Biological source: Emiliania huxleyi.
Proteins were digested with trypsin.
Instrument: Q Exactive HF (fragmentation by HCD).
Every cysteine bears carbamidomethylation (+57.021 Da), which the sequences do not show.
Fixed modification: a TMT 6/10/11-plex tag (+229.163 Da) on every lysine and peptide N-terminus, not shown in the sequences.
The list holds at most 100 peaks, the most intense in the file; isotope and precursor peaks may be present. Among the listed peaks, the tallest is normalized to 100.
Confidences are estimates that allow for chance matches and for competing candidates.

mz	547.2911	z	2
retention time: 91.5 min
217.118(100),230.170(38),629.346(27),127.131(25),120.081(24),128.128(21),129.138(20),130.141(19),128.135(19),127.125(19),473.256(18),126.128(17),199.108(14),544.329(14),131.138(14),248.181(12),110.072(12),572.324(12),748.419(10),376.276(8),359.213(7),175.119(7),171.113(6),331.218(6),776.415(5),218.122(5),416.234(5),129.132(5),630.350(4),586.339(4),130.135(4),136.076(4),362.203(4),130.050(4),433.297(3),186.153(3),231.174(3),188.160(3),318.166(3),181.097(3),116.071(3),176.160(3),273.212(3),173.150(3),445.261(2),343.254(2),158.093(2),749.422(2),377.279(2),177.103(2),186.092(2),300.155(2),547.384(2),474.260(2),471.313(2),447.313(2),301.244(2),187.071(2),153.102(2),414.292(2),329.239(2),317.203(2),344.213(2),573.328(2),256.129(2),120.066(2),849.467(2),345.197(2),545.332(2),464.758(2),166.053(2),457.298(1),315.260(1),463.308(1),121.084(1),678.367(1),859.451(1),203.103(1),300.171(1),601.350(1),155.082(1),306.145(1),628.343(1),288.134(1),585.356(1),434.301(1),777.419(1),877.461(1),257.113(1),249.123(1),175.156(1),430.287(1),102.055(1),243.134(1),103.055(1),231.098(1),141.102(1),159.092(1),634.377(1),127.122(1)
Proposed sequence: EGGVGFTPT
Reliability: 0.99
Mods: only the fixed ones
Theoretical neutral mass: 1092.5654 Da
Precursor mass error: +2.0 ppm
Bonds covered: 8 of 8
Taxon: Emiliania huxleyi
Observed mass: 1092.568 Da
Specificity: one end was not made by the enzyme
Fragment annotation:
y1-H2O 102.06
y1 120.07
imm(F) 120.08
imm(F) iso1 121.08
reporter ion 126.13
reporter ion 127.12
reporter ion 127.13
reporter ion 127.13
reporter ion 128.13
reporter ion 128.14
reporter ion 129.13
reporter ion 129.14
reporter ion 130.14
reporter ion 130.14
reporter ion 131.14
y2-H2O 199.11
y2 217.12
y2 iso1 218.12
whole tag 230.17
whole tag iso1 231.17
FT internal 249.12
GFT-H2O internal 288.13
y3-H2O 300.16
GFT internal 306.15
y3 318.17
a1 331.22
b1 359.21
b2 416.23
a3 445.26
b3 473.26
b3 iso1 474.26
a4 544.33
a4 iso1 545.33
b4 572.32
b4 iso1 573.33
a5 601.35
b5 629.35
b5 iso1 630.35
a6 748.42
a6 iso1 749.42
b6 776.42
b6 iso1 777.42
a7 849.47
b7-H2O 859.45
b7 877.46